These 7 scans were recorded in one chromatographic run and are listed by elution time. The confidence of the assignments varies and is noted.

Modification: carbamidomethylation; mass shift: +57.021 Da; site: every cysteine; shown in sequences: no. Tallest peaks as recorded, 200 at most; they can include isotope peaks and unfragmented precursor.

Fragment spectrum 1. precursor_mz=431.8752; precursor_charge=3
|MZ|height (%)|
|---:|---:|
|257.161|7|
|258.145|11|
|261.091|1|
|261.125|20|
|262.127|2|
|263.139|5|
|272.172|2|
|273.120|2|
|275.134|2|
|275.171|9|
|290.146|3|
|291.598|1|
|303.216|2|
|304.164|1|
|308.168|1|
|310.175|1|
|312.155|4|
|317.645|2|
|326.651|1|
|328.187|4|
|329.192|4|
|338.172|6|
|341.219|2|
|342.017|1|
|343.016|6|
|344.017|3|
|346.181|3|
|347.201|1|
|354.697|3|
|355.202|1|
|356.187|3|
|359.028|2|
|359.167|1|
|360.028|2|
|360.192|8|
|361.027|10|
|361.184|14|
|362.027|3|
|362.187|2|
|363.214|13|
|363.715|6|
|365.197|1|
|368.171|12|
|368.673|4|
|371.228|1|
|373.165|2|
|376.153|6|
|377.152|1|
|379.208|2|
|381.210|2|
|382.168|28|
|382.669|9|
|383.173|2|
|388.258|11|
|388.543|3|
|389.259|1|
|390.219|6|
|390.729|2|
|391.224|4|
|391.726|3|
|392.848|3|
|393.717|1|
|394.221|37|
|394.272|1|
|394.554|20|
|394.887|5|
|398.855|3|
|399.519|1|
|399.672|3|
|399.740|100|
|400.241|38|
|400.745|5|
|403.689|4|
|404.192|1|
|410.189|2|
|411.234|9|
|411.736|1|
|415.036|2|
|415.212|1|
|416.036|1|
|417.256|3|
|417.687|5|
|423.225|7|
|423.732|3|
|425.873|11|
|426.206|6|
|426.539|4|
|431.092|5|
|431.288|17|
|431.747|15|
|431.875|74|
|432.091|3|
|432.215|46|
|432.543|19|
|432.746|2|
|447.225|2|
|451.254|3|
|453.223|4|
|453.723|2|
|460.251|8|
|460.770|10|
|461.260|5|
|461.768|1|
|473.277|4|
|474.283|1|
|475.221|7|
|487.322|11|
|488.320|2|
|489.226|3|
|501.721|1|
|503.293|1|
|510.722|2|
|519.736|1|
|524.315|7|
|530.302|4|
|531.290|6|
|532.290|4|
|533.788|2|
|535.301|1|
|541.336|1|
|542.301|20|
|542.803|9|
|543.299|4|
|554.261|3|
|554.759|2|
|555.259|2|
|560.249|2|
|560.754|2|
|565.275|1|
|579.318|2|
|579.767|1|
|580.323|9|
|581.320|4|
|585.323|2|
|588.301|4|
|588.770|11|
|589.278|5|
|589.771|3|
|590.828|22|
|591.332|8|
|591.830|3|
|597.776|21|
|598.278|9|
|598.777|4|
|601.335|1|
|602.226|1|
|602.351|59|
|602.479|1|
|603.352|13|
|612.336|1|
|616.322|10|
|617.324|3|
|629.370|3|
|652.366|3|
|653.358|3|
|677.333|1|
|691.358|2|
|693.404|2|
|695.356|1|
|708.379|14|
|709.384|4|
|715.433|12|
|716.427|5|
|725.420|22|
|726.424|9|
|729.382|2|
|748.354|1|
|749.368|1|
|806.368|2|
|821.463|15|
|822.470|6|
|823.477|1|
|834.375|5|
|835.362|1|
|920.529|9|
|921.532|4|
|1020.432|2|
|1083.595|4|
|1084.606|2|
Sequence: VSAQLPEAVADR + a calcium ion in place of two protons (+37.947 Da) (site open) (tentative)
Matched peaks: 258.145 is b3, 273.120 is y2-NH3, 290.146 is y2, 361.184 is y3, 362.187 is y3 isotope, 398.855 is y11 3+, 425.873 is precursor-H2O 3+, 426.206 is precursor-H2O 3+ isotope, 426.539 is precursor-H2O 3+ 2nd isotope, 431.875 is precursor 3+, 460.251 is y4, 531.290 is y5, 532.290 is y5 isotope, 554.261 is y10 2+, 554.759 is y10 2+ isotope, 555.259 is y10 2+ 2nd isotope, 579.318 is b6-NH3, 588.770 is y11-H2O 2+, 597.776 is y11 2+, 598.278 is y11 2+ isotope, 598.777 is y11 2+ 2nd isotope, 806.368 is a8, 834.375 is b8

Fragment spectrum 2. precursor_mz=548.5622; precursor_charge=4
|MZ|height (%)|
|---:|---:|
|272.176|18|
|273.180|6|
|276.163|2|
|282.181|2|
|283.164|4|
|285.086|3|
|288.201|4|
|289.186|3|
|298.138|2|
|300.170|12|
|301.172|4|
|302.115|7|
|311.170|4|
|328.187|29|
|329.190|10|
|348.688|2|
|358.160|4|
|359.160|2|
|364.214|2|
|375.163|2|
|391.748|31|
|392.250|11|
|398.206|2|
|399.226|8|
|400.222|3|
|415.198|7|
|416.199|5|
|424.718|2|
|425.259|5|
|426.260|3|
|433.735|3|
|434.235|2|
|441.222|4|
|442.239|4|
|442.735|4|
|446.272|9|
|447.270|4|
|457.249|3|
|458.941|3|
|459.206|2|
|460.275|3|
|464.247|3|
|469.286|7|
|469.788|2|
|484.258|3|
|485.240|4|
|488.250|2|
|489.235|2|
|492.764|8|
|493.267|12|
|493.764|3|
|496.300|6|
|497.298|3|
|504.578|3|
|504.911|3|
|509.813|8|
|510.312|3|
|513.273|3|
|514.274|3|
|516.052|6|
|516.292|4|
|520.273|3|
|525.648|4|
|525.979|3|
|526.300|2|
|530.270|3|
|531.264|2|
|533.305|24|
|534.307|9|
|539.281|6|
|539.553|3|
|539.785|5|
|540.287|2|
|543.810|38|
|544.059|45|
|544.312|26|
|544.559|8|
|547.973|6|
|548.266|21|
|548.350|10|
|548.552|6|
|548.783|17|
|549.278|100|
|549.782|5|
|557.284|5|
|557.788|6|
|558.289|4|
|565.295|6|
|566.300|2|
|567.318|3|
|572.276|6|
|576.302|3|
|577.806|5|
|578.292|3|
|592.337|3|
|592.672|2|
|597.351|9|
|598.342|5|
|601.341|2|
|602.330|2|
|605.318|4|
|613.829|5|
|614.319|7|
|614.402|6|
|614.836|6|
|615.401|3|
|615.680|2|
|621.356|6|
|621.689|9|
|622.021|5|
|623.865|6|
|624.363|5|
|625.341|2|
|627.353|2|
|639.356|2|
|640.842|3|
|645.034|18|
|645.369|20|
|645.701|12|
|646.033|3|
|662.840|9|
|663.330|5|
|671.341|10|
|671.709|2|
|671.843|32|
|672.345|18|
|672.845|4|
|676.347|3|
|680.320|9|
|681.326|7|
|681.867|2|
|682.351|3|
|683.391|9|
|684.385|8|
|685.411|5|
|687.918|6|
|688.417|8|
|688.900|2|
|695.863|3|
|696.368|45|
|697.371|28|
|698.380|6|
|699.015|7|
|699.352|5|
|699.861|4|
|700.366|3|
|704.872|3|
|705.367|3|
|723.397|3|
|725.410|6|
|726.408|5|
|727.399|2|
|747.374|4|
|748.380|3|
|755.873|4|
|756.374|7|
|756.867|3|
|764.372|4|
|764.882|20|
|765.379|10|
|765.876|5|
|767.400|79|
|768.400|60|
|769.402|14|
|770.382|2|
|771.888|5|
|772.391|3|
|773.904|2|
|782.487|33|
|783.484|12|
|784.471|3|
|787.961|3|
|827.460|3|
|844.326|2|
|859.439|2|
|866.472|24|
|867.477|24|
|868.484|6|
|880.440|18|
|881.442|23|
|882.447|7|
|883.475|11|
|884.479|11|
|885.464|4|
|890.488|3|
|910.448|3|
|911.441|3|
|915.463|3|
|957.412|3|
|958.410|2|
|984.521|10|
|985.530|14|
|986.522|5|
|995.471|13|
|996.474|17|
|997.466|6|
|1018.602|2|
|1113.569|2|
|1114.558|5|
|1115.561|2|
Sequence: EKASAESIKLDVHPANLIVR via the M+1 peak (firm)
Theoretical neutral mass: 2189.2168 Da
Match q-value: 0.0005
Matched peaks: 311.170 is b3-H2O, 328.187 is internal LDV, 329.190 is internal LDV isotope, 391.748 is y7 2+, 392.250 is y7 2+ isotope, 398.206 is b4-H2O, 458.941 is y12 3+, 460.275 is y8 2+, 464.247 is b9-NH3 2+, 509.813 is y9 2+, 510.312 is y9 2+ isotope, 516.052 is y19 4+, 525.648 is y14 3+, 525.979 is y14 3+ isotope, 543.810 is precursor-H2O 4+, 544.059 is precursor-NH3 4+, 544.312 is precursor-NH3 4+ isotope, 544.559 is precursor-NH3 4+ 2nd isotope, 567.318 is y10 2+, 577.806 is b11-H2O 2+, 578.292 is b11-NH3 2+, 592.337 is y16 3+, 592.672 is y16 3+ isotope, 614.402 is y5, 615.401 is y5 isotope, 621.356 is y17 3+, 621.689 is y17 3+ isotope, 622.021 is y17 3+ 2nd isotope, 623.865 is y11 2+, 624.363 is y11 2+ isotope, 645.034 is y18 3+, 645.369 is y18 3+ isotope, 645.701 is y18 3+ 2nd isotope, 646.033 is y18 3+ 3rd isotope, 687.918 is y12 2+, 688.417 is y12 2+ isotope, 695.863 is b13-H2O 2+, 696.368 is b13-NH3 2+, 704.872 is b13 2+, 705.367 is b13 2+ isotope, 782.487 is y7, 783.484 is y7 isotope, 787.961 is y14 2+, 1018.602 is y9

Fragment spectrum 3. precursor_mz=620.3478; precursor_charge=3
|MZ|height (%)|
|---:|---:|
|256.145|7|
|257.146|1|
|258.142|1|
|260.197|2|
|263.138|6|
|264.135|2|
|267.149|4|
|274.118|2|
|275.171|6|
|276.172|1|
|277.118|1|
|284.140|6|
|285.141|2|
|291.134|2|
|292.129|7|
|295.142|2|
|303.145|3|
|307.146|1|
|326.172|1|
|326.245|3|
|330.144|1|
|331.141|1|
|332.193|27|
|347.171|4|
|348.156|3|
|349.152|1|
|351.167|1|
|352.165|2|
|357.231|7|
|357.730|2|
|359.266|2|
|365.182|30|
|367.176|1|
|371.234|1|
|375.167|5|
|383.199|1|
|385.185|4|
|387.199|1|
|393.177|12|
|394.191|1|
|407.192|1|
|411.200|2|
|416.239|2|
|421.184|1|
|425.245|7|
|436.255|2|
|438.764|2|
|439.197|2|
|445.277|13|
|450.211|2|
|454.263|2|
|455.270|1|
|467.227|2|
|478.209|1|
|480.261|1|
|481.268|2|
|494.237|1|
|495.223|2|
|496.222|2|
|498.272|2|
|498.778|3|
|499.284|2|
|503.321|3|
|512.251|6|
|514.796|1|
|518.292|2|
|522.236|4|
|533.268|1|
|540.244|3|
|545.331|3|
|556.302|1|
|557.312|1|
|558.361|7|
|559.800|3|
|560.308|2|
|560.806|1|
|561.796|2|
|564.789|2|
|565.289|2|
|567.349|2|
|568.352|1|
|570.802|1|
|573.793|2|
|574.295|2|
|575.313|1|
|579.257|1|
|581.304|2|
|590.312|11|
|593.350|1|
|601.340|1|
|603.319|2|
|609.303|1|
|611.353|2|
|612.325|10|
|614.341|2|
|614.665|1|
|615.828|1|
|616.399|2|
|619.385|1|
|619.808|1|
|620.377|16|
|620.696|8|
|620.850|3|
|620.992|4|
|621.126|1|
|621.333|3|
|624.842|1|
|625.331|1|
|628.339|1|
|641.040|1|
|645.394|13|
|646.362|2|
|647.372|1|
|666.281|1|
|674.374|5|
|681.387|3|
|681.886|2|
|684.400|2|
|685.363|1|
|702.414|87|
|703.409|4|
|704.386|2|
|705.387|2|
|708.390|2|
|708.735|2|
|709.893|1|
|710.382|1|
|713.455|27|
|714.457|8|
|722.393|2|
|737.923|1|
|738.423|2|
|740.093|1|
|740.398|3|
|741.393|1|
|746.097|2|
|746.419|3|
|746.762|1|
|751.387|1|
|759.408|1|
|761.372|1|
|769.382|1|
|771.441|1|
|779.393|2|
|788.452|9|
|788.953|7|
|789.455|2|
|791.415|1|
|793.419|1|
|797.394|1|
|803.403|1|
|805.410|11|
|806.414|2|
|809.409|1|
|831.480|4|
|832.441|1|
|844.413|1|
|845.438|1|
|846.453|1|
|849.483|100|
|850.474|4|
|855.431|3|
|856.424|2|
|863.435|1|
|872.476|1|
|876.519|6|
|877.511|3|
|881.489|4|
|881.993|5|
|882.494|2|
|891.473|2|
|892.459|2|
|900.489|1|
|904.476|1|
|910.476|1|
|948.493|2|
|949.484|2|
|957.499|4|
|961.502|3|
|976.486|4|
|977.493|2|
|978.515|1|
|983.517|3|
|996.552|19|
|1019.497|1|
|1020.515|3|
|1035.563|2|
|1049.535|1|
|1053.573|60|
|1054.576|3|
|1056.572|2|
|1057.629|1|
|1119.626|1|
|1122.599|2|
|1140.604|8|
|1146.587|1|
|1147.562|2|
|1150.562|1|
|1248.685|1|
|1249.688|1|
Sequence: PWTLLEDKYPIGSVIK (firm)
Theoretical neutral mass: 1858.0240 Da
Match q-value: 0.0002
Matched peaks: 256.145 is a2, 257.146 is a2 isotope, 260.197 is y2, 284.140 is b2, 285.141 is b2 isotope, 357.231 is y7 2+, 357.730 is y7 2+ isotope, 359.266 is y3, 367.176 is b3-H2O, 385.185 is b3, 438.764 is y8 2+, 480.261 is b4-H2O, 498.272 is b4, 503.321 is y5, 564.789 is b9-H2O 2+, 565.289 is b9-H2O 2+ isotope, 573.793 is b9 2+, 574.295 is b9 2+ isotope, 593.350 is b5-H2O, 611.353 is b5, 614.341 is precursor-H2O 3+, 614.665 is precursor-NH3 3+, 616.399 is y6, 624.842 is y11 2+, 681.387 is y12 2+, 681.886 is y12 2+ isotope, 713.455 is y7, 714.457 is y7 isotope, 722.393 is b6-H2O, 737.923 is y13 2+, 738.423 is y13 2+ isotope, 740.398 is b6, 788.452 is y14 2+, 788.953 is y14 2+ isotope, 789.455 is y14 2+ 2nd isotope, 791.415 is b14-H2O 2+, 855.431 is b7, 872.476 is y15-H2O 2+, 876.519 is y8, 881.489 is y15 2+, 881.993 is y15 2+ isotope, 882.494 is y15 2+ 2nd isotope, 983.517 is b8, 1119.626 is y10, 1146.587 is b9, 1248.685 is y11, 1249.688 is y11 isotope

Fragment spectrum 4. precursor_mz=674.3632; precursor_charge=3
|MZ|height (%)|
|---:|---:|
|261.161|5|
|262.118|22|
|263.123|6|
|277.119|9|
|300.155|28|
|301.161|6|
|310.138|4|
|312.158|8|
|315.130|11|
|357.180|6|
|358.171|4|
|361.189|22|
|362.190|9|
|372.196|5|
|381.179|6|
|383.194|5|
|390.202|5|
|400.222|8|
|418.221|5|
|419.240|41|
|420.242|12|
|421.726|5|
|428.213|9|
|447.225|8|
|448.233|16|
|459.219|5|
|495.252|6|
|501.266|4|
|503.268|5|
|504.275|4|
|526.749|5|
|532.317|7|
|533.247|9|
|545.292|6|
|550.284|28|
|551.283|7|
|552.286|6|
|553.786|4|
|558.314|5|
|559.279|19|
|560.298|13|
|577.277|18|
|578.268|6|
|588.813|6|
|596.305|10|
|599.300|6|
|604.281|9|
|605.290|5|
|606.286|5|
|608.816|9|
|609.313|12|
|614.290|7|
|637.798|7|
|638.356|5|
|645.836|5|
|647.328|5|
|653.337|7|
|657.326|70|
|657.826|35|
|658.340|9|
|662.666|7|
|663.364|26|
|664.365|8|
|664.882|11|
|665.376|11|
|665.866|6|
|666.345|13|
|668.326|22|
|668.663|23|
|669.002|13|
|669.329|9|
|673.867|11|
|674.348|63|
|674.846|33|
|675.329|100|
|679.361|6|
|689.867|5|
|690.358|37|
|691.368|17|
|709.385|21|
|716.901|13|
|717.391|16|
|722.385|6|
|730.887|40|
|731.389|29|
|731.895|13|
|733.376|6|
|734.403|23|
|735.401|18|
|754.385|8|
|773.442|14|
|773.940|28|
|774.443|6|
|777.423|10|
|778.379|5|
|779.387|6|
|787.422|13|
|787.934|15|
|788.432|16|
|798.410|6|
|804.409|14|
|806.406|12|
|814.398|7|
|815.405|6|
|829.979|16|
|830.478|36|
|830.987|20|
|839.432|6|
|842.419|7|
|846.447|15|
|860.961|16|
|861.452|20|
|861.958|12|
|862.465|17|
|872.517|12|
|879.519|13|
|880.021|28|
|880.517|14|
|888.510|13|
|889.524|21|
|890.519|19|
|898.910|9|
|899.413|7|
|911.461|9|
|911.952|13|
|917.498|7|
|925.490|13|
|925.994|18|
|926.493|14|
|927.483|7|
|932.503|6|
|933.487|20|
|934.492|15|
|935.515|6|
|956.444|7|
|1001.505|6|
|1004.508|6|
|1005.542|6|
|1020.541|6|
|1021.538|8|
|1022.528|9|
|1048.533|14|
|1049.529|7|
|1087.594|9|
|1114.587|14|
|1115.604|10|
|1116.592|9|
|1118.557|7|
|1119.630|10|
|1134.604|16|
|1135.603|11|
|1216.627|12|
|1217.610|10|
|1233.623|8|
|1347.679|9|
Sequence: AVEFLLGNKDAQALMPFR via the M+1 peak (firm)
Theoretical neutral mass: 2019.0612 Da
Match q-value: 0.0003
Matched peaks: 300.155 is b3, 301.161 is b3 isotope, 315.130 is internal DAQ, 358.171 is internal NKD, 390.202 is internal EFL, 419.240 is y3, 420.242 is y3 isotope, 447.225 is b4, 532.317 is a5, 533.247 is y4-NH3, 550.284 is y4, 551.283 is y4 isotope, 560.298 is b5, 588.813 is y10 2+, 645.836 is y11 2+, 663.364 is y5, 664.365 is y5 isotope, 679.361 is b13 2+, 722.385 is y13-NH3 2+, 730.887 is y13 2+, 731.389 is y13 2+ isotope, 731.895 is y13 2+ 2nd isotope, 734.403 is y6, 735.401 is y6 isotope, 787.422 is y14 2+, 860.961 is y15 2+, 925.490 is y16 2+, 925.994 is y16 2+ isotope, 926.493 is y16 2+ 2nd isotope, 933.487 is y8, 934.492 is y8 isotope, 1048.533 is y9, 1049.529 is y9 isotope, 1087.594 is b10, 1347.679 is y12

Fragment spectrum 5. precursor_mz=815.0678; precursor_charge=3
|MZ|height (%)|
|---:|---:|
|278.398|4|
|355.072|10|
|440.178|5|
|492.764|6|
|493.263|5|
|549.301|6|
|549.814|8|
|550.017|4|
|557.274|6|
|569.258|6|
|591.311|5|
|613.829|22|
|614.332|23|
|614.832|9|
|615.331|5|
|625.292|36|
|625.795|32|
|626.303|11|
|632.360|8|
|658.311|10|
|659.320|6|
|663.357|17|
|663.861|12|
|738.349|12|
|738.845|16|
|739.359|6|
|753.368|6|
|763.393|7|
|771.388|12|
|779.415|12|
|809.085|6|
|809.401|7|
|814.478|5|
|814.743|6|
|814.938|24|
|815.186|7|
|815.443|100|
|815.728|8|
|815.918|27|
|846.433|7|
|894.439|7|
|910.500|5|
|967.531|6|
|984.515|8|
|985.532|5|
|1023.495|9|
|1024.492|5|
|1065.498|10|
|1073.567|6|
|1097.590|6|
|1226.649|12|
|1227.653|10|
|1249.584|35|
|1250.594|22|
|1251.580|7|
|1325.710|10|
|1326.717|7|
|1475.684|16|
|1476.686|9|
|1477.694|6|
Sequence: AITGDEALPVPEPEEDFGTWLR via the M+1 peak (good)
Theoretical neutral mass: 2441.1751 Da
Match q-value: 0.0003
Matched peaks: 569.258 is b6-H2O, 614.332 is y5-H2O, 615.331 is y5-H2O isotope, 625.292 is y10 2+, 625.795 is y10 2+ isotope, 626.303 is y10 2+ 2nd isotope, 632.360 is y5, 658.311 is b7, 659.320 is b7 isotope, 738.349 is y12 2+, 738.845 is y12 2+ isotope, 753.368 is b8-H2O, 771.388 is b8, 779.415 is y6, 894.439 is y7, 1023.495 is y8, 1024.492 is y8 isotope, 1249.584 is y10, 1250.594 is y10 isotope, 1475.684 is y12, 1476.686 is y12 isotope, 1477.694 is y12 2nd isotope

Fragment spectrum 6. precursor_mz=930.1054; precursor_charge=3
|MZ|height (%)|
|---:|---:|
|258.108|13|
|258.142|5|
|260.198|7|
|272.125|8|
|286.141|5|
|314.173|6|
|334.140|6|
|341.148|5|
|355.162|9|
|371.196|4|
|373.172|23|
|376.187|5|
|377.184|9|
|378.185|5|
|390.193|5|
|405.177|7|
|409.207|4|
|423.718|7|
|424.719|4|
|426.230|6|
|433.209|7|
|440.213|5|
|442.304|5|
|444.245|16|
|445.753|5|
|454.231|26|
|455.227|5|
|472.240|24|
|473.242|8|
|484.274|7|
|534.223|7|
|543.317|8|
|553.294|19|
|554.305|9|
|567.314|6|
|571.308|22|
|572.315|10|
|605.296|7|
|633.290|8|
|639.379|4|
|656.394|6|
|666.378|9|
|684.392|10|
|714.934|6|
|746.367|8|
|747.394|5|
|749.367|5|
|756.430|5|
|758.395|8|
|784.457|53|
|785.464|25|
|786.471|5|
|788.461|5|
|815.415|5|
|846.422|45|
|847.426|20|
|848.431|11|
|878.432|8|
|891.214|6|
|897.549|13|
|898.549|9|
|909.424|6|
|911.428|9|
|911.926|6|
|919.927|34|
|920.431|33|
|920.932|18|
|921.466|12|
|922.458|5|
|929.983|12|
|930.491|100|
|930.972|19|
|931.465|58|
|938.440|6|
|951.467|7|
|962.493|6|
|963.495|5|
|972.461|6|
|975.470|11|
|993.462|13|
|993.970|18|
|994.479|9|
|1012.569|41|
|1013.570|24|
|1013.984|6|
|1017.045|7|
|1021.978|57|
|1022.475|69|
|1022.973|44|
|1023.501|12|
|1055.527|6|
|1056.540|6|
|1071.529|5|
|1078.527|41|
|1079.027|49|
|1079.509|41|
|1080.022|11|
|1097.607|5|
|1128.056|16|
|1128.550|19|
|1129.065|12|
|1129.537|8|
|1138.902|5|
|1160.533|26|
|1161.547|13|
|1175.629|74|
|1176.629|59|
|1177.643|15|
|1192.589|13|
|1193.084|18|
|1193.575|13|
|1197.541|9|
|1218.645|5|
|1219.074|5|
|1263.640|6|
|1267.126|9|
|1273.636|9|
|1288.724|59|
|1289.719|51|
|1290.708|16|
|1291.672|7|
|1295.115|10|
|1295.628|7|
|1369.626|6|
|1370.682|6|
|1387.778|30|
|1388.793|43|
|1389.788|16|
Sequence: unidentified

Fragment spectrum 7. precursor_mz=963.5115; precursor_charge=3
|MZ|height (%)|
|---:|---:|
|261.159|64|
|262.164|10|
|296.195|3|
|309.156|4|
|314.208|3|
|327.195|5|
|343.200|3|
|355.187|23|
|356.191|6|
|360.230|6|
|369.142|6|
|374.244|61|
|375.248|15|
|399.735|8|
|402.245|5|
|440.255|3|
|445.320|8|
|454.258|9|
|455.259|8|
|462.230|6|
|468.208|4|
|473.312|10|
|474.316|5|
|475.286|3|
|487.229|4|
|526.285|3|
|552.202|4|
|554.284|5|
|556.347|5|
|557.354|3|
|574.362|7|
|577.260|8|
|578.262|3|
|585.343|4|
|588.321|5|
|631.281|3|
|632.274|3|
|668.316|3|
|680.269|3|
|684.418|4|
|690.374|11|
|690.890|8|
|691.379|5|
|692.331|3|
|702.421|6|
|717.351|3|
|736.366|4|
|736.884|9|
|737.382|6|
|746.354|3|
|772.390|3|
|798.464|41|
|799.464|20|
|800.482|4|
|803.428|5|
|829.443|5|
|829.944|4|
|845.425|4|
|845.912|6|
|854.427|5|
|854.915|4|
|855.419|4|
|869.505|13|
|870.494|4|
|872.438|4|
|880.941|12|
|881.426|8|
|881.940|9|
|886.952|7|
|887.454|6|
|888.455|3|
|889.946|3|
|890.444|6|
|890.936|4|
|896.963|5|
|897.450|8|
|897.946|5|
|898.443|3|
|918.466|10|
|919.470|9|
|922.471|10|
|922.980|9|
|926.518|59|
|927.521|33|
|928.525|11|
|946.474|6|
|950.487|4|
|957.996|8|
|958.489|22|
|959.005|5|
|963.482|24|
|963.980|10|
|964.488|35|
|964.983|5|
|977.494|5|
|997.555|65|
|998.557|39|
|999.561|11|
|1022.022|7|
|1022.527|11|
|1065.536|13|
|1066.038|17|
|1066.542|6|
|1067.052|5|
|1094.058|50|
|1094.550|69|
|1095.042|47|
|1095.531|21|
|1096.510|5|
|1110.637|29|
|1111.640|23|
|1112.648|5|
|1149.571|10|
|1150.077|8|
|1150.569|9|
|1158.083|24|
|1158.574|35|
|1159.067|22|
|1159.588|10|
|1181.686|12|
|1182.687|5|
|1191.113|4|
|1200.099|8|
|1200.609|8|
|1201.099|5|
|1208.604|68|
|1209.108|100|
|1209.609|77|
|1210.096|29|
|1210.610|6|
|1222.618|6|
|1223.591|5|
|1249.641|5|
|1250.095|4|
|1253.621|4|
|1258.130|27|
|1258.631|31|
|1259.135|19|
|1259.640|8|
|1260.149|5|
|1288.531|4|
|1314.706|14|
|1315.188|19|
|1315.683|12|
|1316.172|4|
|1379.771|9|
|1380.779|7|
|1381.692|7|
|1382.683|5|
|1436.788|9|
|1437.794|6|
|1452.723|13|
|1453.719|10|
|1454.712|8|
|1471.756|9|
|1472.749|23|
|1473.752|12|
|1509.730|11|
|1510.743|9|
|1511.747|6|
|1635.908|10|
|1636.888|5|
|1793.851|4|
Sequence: LFLVTQGSQAADGAAGPTAIAGAPLWGLGR plus a sodium ion in place of a proton (+21.982 Da), site not determined (good)
Matched peaks: 261.159 is b2, 262.164 is b2 isotope, 296.195 is internal LVT-H2O, 314.208 is internal LVT, 360.230 is internal FLV, 374.244 is b3, 375.248 is b3 isotope, 399.735 is y7 2+, 402.245 is y4, 445.320 is a4, 473.312 is b4, 474.316 is b4 isotope, 556.347 is b5-H2O, 557.354 is b5-H2O isotope, 574.362 is b5, 588.321 is y5, 684.418 is b6-H2O, 702.421 is b6, 798.464 is y7, 799.464 is y7 isotope, 829.443 is b8-NH3, 869.505 is y8, 886.952 is y19 2+, 887.454 is y19 2+ isotope, 922.471 is y20 2+, 922.980 is y20 2+ isotope, 926.518 is y9, 927.521 is y9 isotope, 928.525 is y9 2nd isotope, 957.996 is y21 2+, 997.555 is y10, 998.557 is y10 isotope, 999.561 is y10 2nd isotope, 1022.022 is y22 2+, 1022.527 is y22 2+ isotope, 1065.536 is y23 2+, 1066.038 is y23 2+ isotope, 1066.542 is y23 2+ 2nd isotope, 1067.052 is y23 2+ 3rd isotope, 1094.058 is y24 2+, 1094.550 is y24 2+ isotope, 1110.637 is y11, 1111.640 is y11 isotope, 1112.648 is y11 2nd isotope, 1149.571 is y25-NH3 2+, 1150.077 is y25-NH3 2+ isotope, 1150.569 is y25-NH3 2+ 2nd isotope, 1158.083 is y25 2+, 1181.686 is y12, 1182.687 is y12 isotope, 1200.099 is y26-NH3 2+, 1200.609 is y26-NH3 2+ isotope, 1208.604 is y26 2+, 1209.108 is y26 2+ isotope, 1209.609 is y26 2+ 2nd isotope, 1249.641 is y27-NH3 2+, 1253.621 is b12, 1258.130 is y27 2+, 1258.631 is y27 2+ isotope, 1259.135 is y27 2+ 2nd isotope, 1259.640 is y27 2+ 3rd isotope, 1379.771 is y14, 1380.779 is y14 isotope, 1381.692 is b14, 1436.788 is y15, 1437.794 is y15 isotope, 1452.723 is b15, 1453.719 is b15 isotope, 1454.712 is b15 2nd isotope, 1509.730 is b16, 1510.743 is b16 isotope, 1511.747 is b16 2nd isotope, 1635.908 is y18

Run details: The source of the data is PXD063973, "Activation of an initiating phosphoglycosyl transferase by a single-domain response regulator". Biological source: Myxococcus xanthus DK 1622. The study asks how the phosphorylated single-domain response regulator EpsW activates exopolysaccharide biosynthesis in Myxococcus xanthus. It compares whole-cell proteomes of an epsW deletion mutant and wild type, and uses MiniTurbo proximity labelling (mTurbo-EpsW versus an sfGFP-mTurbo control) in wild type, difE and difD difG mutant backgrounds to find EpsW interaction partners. Recorded for this sample: strain: DK1622 background; material: cells. Cleavage enzyme: trypsin. Instrument = Orbitrap Exploris 480; fragmentation = HCD.